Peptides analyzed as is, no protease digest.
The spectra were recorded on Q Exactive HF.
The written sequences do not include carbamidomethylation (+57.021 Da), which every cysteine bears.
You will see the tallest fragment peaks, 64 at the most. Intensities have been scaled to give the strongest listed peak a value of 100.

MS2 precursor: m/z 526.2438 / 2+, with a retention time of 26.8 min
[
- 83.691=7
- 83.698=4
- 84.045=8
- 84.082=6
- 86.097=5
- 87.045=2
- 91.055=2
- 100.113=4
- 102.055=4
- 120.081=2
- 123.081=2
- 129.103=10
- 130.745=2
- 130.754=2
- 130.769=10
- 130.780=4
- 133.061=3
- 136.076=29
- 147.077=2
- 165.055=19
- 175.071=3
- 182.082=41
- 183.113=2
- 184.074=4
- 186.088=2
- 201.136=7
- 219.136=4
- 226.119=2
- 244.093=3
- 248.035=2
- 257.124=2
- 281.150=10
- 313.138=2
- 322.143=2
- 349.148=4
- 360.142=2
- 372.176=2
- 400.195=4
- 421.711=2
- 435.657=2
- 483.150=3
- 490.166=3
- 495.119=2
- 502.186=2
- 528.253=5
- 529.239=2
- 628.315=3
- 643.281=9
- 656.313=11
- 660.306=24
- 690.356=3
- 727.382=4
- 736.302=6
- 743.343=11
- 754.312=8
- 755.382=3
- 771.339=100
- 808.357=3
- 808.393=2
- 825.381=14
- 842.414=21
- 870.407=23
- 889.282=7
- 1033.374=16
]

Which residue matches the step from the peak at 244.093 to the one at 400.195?
Spacing 156.102 -> arginine (R), residue mass 156.101.

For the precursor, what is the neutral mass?
The value is 1050.473 Da, the product of (m/z − 1.00728) and 2.

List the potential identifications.
DQREGGQVY (confidence 99%)

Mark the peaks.
84.045 (Imm-E-H2O); 102.055 (Imm-E); 136.076 (Imm-Y); 182.082 (y1); 186.088 (int. GQ); 244.093 (b2); 281.150 (y2); 313.138 (b6-H2O++); 322.143 (b6++); 400.195 (b3); 529.239 (b4); 643.281 (b6); 743.343 (a7); 754.312 (b7-NH3); 771.339 (b7); 808.393 (y7); 842.414 (a8); 870.407 (b8)

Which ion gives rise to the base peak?
m/z 771.339 is assigned as b7, that is, the first 7 residues (DQREGGQ), charge 1+.